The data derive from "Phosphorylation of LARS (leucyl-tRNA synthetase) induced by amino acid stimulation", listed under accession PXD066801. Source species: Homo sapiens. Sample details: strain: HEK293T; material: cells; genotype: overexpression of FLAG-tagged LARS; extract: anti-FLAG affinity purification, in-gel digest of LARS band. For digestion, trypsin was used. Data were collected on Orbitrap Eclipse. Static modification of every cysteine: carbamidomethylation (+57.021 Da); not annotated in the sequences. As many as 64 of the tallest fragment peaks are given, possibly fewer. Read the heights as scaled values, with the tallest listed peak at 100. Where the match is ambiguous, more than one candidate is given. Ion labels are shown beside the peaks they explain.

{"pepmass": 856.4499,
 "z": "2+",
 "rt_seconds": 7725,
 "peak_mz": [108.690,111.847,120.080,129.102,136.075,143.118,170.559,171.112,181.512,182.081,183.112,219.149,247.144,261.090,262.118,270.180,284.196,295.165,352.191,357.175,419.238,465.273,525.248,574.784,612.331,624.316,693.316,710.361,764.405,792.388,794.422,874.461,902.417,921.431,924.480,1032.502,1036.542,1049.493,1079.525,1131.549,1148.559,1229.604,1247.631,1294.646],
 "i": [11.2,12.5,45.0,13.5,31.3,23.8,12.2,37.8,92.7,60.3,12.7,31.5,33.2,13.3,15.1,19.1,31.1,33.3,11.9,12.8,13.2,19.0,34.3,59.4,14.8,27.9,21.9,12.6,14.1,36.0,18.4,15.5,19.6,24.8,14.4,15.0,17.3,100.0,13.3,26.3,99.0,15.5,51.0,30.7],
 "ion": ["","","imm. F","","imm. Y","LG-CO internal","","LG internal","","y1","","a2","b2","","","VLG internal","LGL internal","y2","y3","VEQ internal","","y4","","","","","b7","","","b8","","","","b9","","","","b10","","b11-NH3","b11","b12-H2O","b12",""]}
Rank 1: VFSSSQGVEQVVLGLY
Confidence in the match: almost certain, 99%
Lower-ranked matches: none
Mods: none; Precursor mass error: +1.4 ppm; Matched intensity: 60%; Backbone bonds with an ion: 10 of 15; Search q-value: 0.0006; Taxon: Homo sapiens; Neutral mass: 1710.885 Da; Termini: one end was not made by the enzyme